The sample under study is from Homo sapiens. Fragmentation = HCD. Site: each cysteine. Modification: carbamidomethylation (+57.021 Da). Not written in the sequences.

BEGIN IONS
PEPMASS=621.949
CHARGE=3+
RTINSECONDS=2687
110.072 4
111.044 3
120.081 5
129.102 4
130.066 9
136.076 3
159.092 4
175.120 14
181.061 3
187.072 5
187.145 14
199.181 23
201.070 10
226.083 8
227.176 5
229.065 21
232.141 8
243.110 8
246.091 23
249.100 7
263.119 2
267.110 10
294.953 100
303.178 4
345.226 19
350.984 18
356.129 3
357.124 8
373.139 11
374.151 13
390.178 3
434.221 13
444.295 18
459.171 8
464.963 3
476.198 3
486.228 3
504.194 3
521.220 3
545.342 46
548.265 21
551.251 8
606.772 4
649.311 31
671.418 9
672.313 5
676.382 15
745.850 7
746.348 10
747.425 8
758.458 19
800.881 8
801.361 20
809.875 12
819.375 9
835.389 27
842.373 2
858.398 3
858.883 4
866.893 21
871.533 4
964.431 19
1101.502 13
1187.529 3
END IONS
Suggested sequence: MNQFLEHEWTNMQR
Conf.: 99%
Mods: none; Chemical formula: C80H118N24O24S2; Calculated monoisotopic mass: 1862.8192 Da; Share of listed intensity explained: 47%; Bonds covered: 12 of 13; Organism: Homo sapiens
Ion assignments: y1 (175.12) | y2 (303.18) | y3 (434.22) | y4 (548.27) | y5 (649.31) | y6 (835.39) | y7 (964.43) | y8 (1101.50) | y8^2+ (551.25) | y10^2+ (672.31) | y11^2+ (745.85) | y12^2+ (809.88) | y13^2+ (866.89) | b2 (246.09) | b3 (374.15) | b4 (521.22) | y9-18^2+ (606.77) | y12-18^2+ (800.88) | y12-17^2+ (801.36) | y13-17^2+ (858.40) | b2-17 (229.07) | b3-17 (357.12) | b4-17 (504.19) | int(NQ) (243.11) | int(EH-18) (249.10) | int(EH) (267.11) | int(NQF) (390.18) | imm(H) (110.07) | imm(F) (120.08) | imm(W) (159.09) | y11^2+ M+1 (746.35)